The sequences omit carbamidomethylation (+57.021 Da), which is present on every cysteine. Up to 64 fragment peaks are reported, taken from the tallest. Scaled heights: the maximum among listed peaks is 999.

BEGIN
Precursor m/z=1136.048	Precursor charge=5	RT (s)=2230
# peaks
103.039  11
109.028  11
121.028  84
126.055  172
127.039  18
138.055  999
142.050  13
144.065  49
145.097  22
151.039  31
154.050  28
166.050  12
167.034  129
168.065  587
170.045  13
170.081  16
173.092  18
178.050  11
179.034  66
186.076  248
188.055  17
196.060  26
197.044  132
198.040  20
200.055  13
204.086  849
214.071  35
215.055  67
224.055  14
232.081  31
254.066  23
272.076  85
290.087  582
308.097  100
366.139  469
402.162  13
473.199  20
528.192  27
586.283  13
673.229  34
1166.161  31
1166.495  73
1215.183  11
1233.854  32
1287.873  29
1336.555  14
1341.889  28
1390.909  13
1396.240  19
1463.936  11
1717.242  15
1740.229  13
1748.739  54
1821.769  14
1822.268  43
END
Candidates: not identified

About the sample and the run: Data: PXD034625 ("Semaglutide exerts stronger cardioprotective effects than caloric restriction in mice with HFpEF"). Taxonomy: Mus musculus. Recorded for this sample: material: blood plasma. Enzyme used for proteolysis: trypsin. The method of fragmentation was HCD.